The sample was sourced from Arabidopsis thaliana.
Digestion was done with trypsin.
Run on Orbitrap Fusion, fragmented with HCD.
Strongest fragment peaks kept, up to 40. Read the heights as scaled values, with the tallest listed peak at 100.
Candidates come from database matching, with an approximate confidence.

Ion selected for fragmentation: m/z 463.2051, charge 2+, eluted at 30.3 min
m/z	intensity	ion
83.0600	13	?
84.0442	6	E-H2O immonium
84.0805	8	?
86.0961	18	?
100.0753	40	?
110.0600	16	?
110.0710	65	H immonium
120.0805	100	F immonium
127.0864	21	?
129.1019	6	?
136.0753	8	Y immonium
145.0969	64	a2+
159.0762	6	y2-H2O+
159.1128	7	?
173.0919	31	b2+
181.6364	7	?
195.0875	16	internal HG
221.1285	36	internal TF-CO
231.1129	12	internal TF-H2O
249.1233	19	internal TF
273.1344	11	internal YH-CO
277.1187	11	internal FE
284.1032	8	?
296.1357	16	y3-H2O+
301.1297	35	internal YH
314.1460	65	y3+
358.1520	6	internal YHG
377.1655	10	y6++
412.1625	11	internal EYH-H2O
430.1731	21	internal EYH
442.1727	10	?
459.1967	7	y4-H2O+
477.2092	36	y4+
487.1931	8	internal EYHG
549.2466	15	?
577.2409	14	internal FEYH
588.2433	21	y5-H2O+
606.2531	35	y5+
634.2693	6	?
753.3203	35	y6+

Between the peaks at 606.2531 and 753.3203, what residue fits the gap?
gap=147.0672; residue=phenylalanine (F); residue mass=147.0684

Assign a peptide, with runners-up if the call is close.
ATFEYHGT
Probability: 0.98

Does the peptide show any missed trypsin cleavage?
There are none.

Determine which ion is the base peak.
The ion observed at m/z 120.0805 is F immonium. It represents the immonium ion of phenylalanine.